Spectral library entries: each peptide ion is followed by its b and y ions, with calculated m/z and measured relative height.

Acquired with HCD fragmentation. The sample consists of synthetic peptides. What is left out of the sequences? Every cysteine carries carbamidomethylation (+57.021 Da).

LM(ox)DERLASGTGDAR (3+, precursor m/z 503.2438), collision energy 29
175.119 33 y1
246.156 672 y2
260.130 32 y5++
261.127 66 b2
288.640 5 y6++
331.152 60 b5++
332.156 10 y7++
361.183 17 y3
376.154 24 b3
387.694 92 b6++
418.204 115 y4
423.213 93 b7++
424.217 3 y9++
466.729 28 b8++
495.240 14 b9++
502.268 50 y10++
519.252 63 y5
545.763 14 b10++
566.789 300 y11++
576.274 142 y6
624.302 999 y12++
631.788 25 b12++
661.297 29 b5
663.306 222 y7
697.820 666 y13++
734.343 43 y8
774.381 25 b6
845.419 50 b7
847.427 16 y9
932.451 17 b8
989.472 21 b9

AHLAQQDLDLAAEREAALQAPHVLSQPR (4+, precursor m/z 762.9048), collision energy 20
209.103 861 b2
272.172 34 y2
322.187 543 b3
393.224 194 b4
467.267 239 y8++
487.262 52 y4
502.785 27 y9++
521.283 91 b5
558.313 30 y15+++
600.346 103 y5
625.006 37 y17+++
649.342 65 b6
686.380 260 y19+++
699.415 50 y6
706.031 30 b20+++
758.915 736 y14++
784.068 116 b22+++
800.759 140 y22+++
817.091 92 b23+++
831.416 33 b15++
843.445 233 y23+++
886.132 352 y24+++
902.453 52 b17++
909.811 693 y25+++
933.526 120 y8
947.505 999 y26+++
958.995 49 b18++
992.480 88 b9
1004.564 28 y9
1023.024 28 b19++
1029.066 57 y19++
1058.543 159 b20++
1143.122 38 y21++

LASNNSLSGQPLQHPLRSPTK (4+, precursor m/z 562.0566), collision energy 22
147.113 7 y1
185.128 140 b2
272.160 7 b3
386.203 20 b4
399.745 5 y7++
425.251 197 y11+++
467.937 10 y12+++
468.275 13 y8++
486.944 28 y13+++
500.246 47 b5
515.955 98 y14+++
532.304 15 y9++
553.649 32 y15+++
582.660 10 y16+++
587.278 149 b6
588.846 29 y10++
620.674 8 y17+++
637.372 999 y11++
687.699 108 y19+++
700.362 57 b7
700.371 57 b20+++
701.402 46 y12++
711.378 31 y20+++
729.912 158 y13++
773.428 468 y14++
787.394 27 b8
798.483 8 y7
829.970 64 y15++
844.416 10 b9
873.487 12 y16++
930.508 7 y17++
972.474 12 b10

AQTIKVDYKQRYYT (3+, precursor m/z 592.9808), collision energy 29
120.066 87 y1
200.103 396 b2
301.151 113 b3
414.235 19 b4
429.727 104 y6++
511.259 923 y7++
568.772 28 y8++
602.293 65 y4
618.306 47 y9++
641.398 32 b6
666.375 20 b11++
682.354 371 y10++
730.352 392 y5
738.896 217 y11++
747.907 23 b12++
756.425 341 b7
789.420 999 y12++
829.438 44 b13++
853.449 40 y13++
858.447 67 y6
919.488 26 b8
1021.510 80 y7
1136.537 105 y8
1235.605 79 y9
1363.700 29 y10

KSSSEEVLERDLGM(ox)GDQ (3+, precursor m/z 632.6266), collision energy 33
147.076 999 y1
216.134 60 b2
262.103 151 y2
303.166 25 b3
319.125 77 y3
324.645 14 b6++
374.180 11 b7++
390.198 19 b4
430.722 6 b8++
466.160 19 y4
495.243 20 b9++
519.241 62 b5
523.182 34 y5
573.293 62 b10++
630.807 307 b11++
648.284 206 b6
687.349 149 b12++
715.860 375 b13++
747.352 163 b7
789.377 128 b14++
817.888 68 b15++
860.436 33 b8
875.402 263 b16++
907.394 10 y8
989.479 18 b9
1036.436 9 y9
1149.521 10 y10
1260.607 12 b11

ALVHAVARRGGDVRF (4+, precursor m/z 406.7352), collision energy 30
166.086 200 y1
185.128 344 b2
284.197 110 b3
401.895 72 y11+++
421.256 181 y3
447.581 548 y12+++
480.604 999 y13+++
518.299 255 y14+++
566.820 64 y10++
602.339 60 y11++

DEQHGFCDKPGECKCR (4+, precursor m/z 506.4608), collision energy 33
175.119 144 y1
245.077 174 b2
312.141 479 y4++
335.150 181 y2
345.501 34 y8+++
405.173 69 y6++
437.186 98 y10+++
453.700 999 y7++
463.245 137 y3
505.216 206 y12+++
510.194 53 b4
517.747 203 y8++
550.903 786 y13+++
567.216 63 b5
575.261 200 y9++
593.589 127 y14+++
623.275 151 y4
636.603 107 y15+++
655.276 284 y10++
714.284 66 b6
757.321 219 y12++
809.339 75 y6
906.392 154 y7
989.342 79 b8

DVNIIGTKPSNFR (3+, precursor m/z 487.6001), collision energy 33
175.119 86 y1
215.103 265 b2
310.661 52 y5++
322.187 16 y2
329.146 331 b3
374.709 96 y6++
425.233 23 y7++
436.230 18 y3
442.230 55 b4
453.743 309 y8++
510.285 526 y9++
523.262 53 y4
555.314 4 b5
566.827 113 y10++
620.315 999 y5
623.849 255 y11++
673.383 4 y12++
713.383 4 b7
748.410 87 y6
849.458 50 y7
906.479 264 y8
1019.563 112 y9

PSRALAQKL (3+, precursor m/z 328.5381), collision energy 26
132.102 357 y1
171.100 49 b3++
185.092 25 b2
206.619 61 b4++
230.150 14 y4++
260.197 338 y2
263.161 208 b5++
298.679 242 b6++
341.193 92 b3
362.709 197 b7++
388.255 40 y3
400.261 151 y7++
412.230 110 b4
426.756 86 b8++
443.777 999 y8++
459.293 140 y4
525.314 308 b5
572.377 12 y5
596.352 637 b6
643.414 11 y6
724.410 411 b7

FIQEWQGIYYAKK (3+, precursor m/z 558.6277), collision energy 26
147.113 44 y1
261.160 256 b2
275.208 44 y2
336.689 52 y5++
346.245 66 y3
389.218 70 b3
393.231 12 y6++
421.742 45 y7++
485.771 40 y8++
509.308 121 y4
518.261 76 b4
578.811 145 y9++
643.332 223 y10++
672.372 391 y5
704.340 39 b5
707.362 999 y11++
763.904 202 y12++
785.456 51 y6
842.477 376 y7
889.420 104 b7
970.536 79 y8
1002.504 10 b8
1156.615 89 y9
1285.658 10 y10

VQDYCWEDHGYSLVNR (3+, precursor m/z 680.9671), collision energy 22
175.119 4 y1
228.134 314 b2
343.161 94 b3
388.230 10 y3
473.249 13 y8++
501.314 7 y4
506.225 15 b4
530.762 25 y9++
588.346 24 y5
595.283 28 y10++
617.235 15 b9++
688.323 88 y11++
727.278 8 b11++
768.338 138 y12++
808.431 36 y7
849.870 150 y13++
907.384 999 y14++
945.490 9 y8
971.413 86 y15++